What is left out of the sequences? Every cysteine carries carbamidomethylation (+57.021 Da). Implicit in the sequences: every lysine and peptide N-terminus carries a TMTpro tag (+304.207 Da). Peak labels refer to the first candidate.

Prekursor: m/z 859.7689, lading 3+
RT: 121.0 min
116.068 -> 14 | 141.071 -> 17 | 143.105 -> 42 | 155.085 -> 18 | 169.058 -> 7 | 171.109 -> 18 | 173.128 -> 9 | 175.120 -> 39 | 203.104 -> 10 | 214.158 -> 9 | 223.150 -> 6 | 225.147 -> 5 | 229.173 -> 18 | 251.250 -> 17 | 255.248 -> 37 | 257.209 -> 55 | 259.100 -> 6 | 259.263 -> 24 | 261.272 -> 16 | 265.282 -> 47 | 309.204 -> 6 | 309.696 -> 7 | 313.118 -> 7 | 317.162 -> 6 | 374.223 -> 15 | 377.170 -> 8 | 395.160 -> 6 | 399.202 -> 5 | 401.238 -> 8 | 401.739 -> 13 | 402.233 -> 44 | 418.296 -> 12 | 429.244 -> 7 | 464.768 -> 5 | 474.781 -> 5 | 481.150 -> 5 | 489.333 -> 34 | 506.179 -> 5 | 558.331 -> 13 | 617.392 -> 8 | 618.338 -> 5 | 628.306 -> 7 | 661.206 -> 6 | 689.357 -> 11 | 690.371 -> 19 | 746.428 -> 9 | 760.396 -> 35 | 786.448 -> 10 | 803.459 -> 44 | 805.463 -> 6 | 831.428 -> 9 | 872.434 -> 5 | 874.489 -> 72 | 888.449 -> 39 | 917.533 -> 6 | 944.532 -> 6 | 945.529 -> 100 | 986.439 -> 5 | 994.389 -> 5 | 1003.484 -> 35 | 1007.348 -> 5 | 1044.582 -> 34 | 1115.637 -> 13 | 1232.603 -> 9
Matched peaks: [(175.120, "y1"), (418.296, "b1"), (489.333, "b2"), (617.392, "b3"), (689.357, "y6"), (746.428, "b4"), (760.396, "y7"), (803.459, "b5"), (831.428, "y8"), (874.489, "b6"), (888.449, "y9"), (917.533, "a7"), (945.529, "b7"), (986.439, "y10-NH3"), (1003.484, "y10"), (1044.582, "b8"), (1115.637, "b9")]
What it could be:
1) LAQEGAAVAACDLDGAAAQDTVR 0.99
Modifications: only the fixed ones; Molecular formula: C100[13C]7H178N30[15N]2O39S; Error: +0.9 ppm; Backbone bonds with an ion: 15 of 22; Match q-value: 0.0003

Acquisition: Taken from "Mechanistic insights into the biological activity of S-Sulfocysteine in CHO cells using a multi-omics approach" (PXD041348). The sample under study is from Cricetulus griseus. Sample conditions: run type: fraction series; strain: CHO-K1 GS; material: cells; extract: tryptic peptides, high pH reversed-phase fraction; fraction: fraction 1. For digestion, trypsin was used. Run on timsTOF Pro.